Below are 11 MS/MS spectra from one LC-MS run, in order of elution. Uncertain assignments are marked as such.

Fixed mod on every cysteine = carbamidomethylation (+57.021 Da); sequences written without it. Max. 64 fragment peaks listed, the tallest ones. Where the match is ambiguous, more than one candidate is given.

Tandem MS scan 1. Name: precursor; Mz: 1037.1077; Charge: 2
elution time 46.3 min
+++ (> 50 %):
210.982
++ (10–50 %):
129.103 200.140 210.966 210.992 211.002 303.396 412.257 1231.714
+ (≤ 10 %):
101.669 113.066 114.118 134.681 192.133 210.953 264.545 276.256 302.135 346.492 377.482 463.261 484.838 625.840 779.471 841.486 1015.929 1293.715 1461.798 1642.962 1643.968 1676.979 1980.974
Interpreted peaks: y8+ at 779.471 | y14+ at 1231.714 | y18+ at 1642.962 | b3+ +TEA at 302.135 | b8+ at 841.486 | b14+ at 1293.715 | b16+ +PA at 1461.798 | y1-H2O+ at 129.103 | y18+ iso1 at 1643.968
Best hit: TEAKPVSKPAAAAAPAPAAKPK selected as M+1 60%; or something else 40%

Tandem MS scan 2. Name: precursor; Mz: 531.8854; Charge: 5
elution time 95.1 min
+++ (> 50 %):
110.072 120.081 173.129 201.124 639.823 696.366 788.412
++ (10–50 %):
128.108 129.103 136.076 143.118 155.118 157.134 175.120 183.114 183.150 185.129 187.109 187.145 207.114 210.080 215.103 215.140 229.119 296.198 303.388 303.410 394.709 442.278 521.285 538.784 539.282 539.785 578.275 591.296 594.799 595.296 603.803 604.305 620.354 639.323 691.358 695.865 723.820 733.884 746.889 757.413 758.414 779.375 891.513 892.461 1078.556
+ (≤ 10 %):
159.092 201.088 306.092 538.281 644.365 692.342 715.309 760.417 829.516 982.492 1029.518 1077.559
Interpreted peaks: y1+ +R at 175.120 | y6+ at 578.275 | y7+ +I at 691.358 | y8+ +P at 788.412 | y8++ at 394.709 | y10+ +GH at 982.492 | y16++ at 733.884 | b2+ +LD at 229.119 | y11-H2O+ at 1077.559 | y11-NH3+ at 1078.556 | y11-H2O++ at 539.282 | y11-NH3++ at 539.785 | y15-H2O++ at 696.366 | a2+ at 201.124 | H immonium at 110.072
Best hit: LDVDPAKVNVHGGAVSIGHPIGMSGAR selected as M+1 85%; or something else 15%

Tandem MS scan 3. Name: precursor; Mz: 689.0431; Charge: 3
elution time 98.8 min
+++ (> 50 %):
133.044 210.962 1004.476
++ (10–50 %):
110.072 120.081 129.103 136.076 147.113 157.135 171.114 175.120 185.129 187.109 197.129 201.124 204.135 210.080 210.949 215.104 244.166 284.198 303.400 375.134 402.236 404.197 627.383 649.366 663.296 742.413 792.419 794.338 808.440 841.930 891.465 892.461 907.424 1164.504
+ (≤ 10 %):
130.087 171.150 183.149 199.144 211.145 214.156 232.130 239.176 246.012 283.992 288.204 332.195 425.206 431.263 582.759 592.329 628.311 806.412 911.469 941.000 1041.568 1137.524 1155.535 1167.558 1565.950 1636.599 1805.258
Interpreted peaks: no assignments
Best hit: no reliable match

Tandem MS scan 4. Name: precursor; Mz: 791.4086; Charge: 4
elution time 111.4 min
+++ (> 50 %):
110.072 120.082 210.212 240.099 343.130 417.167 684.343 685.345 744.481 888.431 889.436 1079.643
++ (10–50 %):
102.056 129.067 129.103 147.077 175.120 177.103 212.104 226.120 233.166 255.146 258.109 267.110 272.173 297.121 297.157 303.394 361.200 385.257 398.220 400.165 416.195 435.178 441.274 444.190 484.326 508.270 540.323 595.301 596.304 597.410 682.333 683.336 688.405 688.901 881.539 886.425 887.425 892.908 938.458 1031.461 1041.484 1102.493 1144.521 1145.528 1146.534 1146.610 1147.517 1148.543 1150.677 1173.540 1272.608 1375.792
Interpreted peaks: y1+ +R at 175.120 | y2+ +P at 272.173 | y3+ +I at 385.257 | y4+ +V at 484.326 | y5+ +L at 597.410 | y6+ +F at 744.481 | y7+ +H at 881.539 | y7++ at 441.274 | y9+ +PT at 1079.643 | y9++ at 540.323 | y10+ +A at 1150.677 | y12+ +PQ at 1375.792 | y12++ at 688.405 | b3+ +FIH at 398.220 | b9+ at 1144.521 | b15++ at 892.908 | y2-NH3+ at 255.146 | a2+ at 233.166 | int APQ at 297.157 | int FHD at 400.165 | E immonium at 102.056 | H immonium at 110.072 | F immonium at 120.082 | y12++ iso1 at 688.901 | b9+ iso1 at 1145.528 | b9+ iso2 at 1146.534
Best hit: FIHEDDKCVAFHDVAPQAPTHFLVIPR selected as M+3 90%

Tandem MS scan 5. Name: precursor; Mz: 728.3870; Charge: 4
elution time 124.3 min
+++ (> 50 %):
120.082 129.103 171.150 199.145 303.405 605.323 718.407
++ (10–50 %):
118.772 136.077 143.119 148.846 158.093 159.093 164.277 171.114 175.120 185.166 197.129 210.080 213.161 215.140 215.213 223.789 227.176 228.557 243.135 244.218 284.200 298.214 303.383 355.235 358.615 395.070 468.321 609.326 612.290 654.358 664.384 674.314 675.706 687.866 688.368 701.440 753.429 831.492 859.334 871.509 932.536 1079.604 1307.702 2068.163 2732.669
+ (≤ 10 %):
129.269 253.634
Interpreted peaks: y1+ +R at 175.120 | y6+ at 605.323 | y7+ +I at 718.407 | y8+ +L at 831.492 | y9+ +T at 932.536 | y10+ +F at 1079.604 | y12+ +PM at 1307.702 | y12++ at 654.358 | b2+ +VV at 199.145 | b3+ +V at 298.214 | y1-NH3+ at 158.093 | a2+ at 171.150 | int IG-CO at 143.119 | int IG at 171.114 | int VL-CO at 185.166 | int TL-H2O at 197.129 | int VL at 213.161 | int TL at 215.140 | int LI at 227.176 | int LE at 243.135 | int LIG at 284.200 | F immonium at 120.082 | Y immonium at 136.077
Best hit: VVVLEPEDKHYYQPMFTLIGGGMKR selected as M+3 90%

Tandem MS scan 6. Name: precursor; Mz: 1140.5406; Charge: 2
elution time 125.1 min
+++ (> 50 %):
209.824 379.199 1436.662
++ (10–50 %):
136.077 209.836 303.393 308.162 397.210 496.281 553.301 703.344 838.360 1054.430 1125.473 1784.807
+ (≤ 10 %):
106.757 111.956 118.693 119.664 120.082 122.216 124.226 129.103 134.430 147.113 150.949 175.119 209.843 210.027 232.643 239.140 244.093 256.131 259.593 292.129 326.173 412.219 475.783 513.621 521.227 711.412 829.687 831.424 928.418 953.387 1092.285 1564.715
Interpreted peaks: y1+ +R at 175.119 | y7+ at 838.360 | y8+ +D at 953.387 | y9+ +T at 1054.430 | y10+ +A at 1125.473 | y13+ +PTL at 1436.662 | y14+ +Q at 1564.715 | y16+ +GY at 1784.807 | b2+ +[+27.9949]-IP at 239.140 | b3+ +S at 326.173 | b4+ +A at 397.210 | b5+ +V at 496.281 | b6+ +G at 553.301 | b3-H2O+ at 308.162 | b4-H2O+ at 379.199 | int PSA at 256.131 | int YQ at 292.129 | int PSAVG at 412.219 | Y immonium at 136.077
Best hit: [+27.9949]-IPSAVGYQPTLATDMGSMQER 90%

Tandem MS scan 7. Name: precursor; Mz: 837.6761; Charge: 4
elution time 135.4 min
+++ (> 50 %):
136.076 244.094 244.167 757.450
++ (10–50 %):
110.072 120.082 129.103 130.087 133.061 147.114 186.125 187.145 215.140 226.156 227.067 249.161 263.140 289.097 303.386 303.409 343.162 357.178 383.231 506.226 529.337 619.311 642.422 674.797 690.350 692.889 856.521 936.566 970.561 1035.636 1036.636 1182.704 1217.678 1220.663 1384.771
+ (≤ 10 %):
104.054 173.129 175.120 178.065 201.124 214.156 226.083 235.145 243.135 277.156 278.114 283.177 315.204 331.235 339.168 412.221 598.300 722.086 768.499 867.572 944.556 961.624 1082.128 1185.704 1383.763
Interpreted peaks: y1+ +K at 147.114 | y3+ +AI at 331.235 | y5+ +PT at 529.337 | y6+ +L at 642.422 | y7+ +D at 757.450 | y8+ +V at 856.521 | y9+ +N at 970.561 | y11+ +SY at 1220.663 | b2+ +DQ at 244.094 | b3+ +V at 343.162 | b4+ +Y at 506.226 | b5+ +L at 619.311 | b6+ +A at 690.350 | y1-H2O+ at 129.103 | y1-NH3+ at 130.087 | b2-H2O+ at 226.083 | b2-NH3+ at 227.067 | int SL-CO at 173.129 | int GK at 186.125 | int TL-CO at 187.145 | int SL at 201.124 | int TL at 215.140 | int KP at 226.156 | int VY-CO at 235.145 | int LE at 243.135 | int YL-CO at 249.161 | int VY at 263.140 | int YL at 277.156 | int YN at 278.114 | int GKP at 283.177 | int LPTA at 383.231 | M immonium at 104.054 | Y immonium at 136.076
Best hit: DQVYLASLETLDNGKPYSMSYNVDLPTAIK selected as M+2 80%; or DQVYLASLETLDN[+0.9840]GKPYSMSYNVDLPTAIK selected as M+1 10%

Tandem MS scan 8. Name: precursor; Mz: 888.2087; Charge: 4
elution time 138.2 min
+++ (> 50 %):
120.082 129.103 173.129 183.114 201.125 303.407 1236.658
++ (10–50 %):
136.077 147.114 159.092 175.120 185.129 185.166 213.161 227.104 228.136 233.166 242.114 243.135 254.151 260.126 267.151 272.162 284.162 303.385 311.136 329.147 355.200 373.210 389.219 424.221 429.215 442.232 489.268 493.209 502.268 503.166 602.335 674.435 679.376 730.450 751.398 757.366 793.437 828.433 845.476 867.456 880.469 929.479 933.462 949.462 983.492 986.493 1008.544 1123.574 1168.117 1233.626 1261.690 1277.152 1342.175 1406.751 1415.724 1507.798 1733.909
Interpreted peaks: y1+ +K at 147.114 | y5+ at 489.268 | y7+ +KL at 730.450 | y8+ +D at 845.476 | y9+ +Y at 1008.544 | y10+ +D at 1123.574 | y11+ +I at 1236.658 | y13+ +GI at 1406.751 | y14+ +T at 1507.798 | y16+ +PE at 1733.909 | y21++ at 1168.117 | y22++ +M at 1233.626 | y23++ +S at 1277.152 | b2+ +IS at 201.125 | b3+ +A at 272.162 | b4+ +T at 373.210 | b8+ at 867.456 | y1-H2O+ at 129.103 | b2-H2O+ at 183.114 | b3-H2O+ at 254.151 | b4-H2O+ at 355.200 | b5-H2O+ at 442.232 | a2+ at 173.129 | int LA at 185.129 | int PE at 227.104 | int SAT-H2O at 242.114 | int SAT at 260.126 | int PYK at 389.219 | int PYKVN at 602.335 | F immonium at 120.082 | Y immonium at 136.077
Best hit: ISATSIFFESMPYKVNPETGIIDYDKLAEAAK selected as M+1 99%

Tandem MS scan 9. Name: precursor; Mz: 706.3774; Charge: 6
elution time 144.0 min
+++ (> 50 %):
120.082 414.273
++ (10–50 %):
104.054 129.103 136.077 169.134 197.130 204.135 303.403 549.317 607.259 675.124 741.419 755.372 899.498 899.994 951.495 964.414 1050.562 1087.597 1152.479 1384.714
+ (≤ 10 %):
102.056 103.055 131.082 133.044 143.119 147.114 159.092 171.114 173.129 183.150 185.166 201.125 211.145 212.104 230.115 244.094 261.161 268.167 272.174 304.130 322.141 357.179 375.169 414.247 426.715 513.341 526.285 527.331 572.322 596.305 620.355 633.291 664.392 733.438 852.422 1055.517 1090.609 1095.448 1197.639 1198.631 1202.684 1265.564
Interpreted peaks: y1+ +K at 147.114 | y2+ +G at 204.135 | y4+ +PI at 414.273 | y5+ +V at 513.341 | y11+ at 1202.684 | y17++ at 899.498 | b7+ at 755.372 | b8+ +P at 852.422 | b8++ at 426.715 | b9+ +V at 951.495 | b10+ +V at 1050.562 | b11+ +F at 1197.639 | y1-H2O+ at 129.103 | a2+ at 131.082 | int VA-CO at 143.119 | int PV-CO at 169.134 | int VA at 171.114 | int PI-CO at 183.150 | int PV at 197.130 | int PI at 211.145 | int GTA-H2O at 212.104 | int GTA at 230.115 | int EN at 244.094 | int FL at 261.161 | int PVA at 268.167 | int YGT-H2O at 304.130 | int YGT at 322.141 | int LEN at 357.179 | int PVADNV at 596.305 | E immonium at 102.056 | F immonium at 120.082 | Y immonium at 136.077 | y17++ iso1 at 899.994
Best hit: SAIRDPDPVVFLENELVYGTAFPVADNVADKDFLVPIGK selected as M+2 80%; or SAIRDPDPVVFLEN[+0.9840]ELVYGTAFPVADNVADKDFLVPIGK selected as M+1 5%

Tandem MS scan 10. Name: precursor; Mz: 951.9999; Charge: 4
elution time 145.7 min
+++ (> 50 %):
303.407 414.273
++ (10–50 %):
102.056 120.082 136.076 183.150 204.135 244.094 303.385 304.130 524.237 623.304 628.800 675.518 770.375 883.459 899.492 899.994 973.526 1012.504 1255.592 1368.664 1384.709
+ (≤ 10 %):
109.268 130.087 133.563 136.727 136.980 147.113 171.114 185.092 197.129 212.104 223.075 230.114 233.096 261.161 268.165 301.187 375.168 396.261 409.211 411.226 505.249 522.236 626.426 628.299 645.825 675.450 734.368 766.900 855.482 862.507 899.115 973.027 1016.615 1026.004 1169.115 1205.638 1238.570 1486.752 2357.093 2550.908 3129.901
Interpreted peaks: y1+ +K at 147.113 | y2+ +G at 204.135 | y4+ +PI at 414.273 | y6+ +LV at 626.426 | y9+ +KDF at 1016.615 | y17++ at 899.492 | y18++ +F at 973.027 | y22++ at 1169.115 | b5+ at 524.237 | b6+ +V at 623.304 | b7+ +F at 770.375 | b8+ +L at 883.459 | b9+ +E at 1012.504 | b11+ +NE at 1255.592 | b12+ +L at 1368.664 | y1-NH3+ at 130.087 | y4-H2O+ at 396.261 | b11-NH3+ at 1238.570 | a2+ at 185.092 | int VA at 171.114 | int PV at 197.129 | int GTA-H2O at 212.104 | int GTA at 230.114 | int EN at 244.094 | int FL at 261.161 | int PVA at 268.165 | int PDPV at 409.211 | int DPVV at 411.226 | E immonium at 102.056 | F immonium at 120.082 | Y immonium at 136.076 | y17++ iso1 at 899.994 | y18++ iso1 at 973.526
Best hit: DPDPVVFLENELVYGTAFPVADNVADKDFLVPIGK selected as M+1 90%

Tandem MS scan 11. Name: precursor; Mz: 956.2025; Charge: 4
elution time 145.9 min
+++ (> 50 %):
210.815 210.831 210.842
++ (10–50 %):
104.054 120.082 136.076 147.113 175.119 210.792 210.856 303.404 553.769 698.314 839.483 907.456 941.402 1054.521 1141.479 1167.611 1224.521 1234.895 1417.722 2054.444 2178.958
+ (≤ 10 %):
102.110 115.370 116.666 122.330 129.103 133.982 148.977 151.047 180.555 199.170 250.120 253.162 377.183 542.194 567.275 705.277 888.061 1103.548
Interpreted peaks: y1+ +K at 147.113 | y8+ at 907.456 | y9+ +F at 1054.521 | y10+ +L at 1167.611 | y12+ +SY at 1417.722 | b5+ at 567.275 | b6+ +M at 698.314 | b9+ +GAD at 941.402 | b11+ +AE at 1141.479 | y1-H2O+ at 129.103 | b12-H2O+ at 1224.521 | int FTQ at 377.183 | M immonium at 104.054 | F immonium at 120.082 | Y immonium at 136.076
Best hit: HLANMMGADAETFTQEDIDEAISYLFPSGLYDQK selected as M+1 85%; or something else 15%

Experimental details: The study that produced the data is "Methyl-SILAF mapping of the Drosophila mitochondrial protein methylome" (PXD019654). Sample from Drosophila melanogaster. The sample was digested using trypsin. The technique used to fragment the peptides was HCD.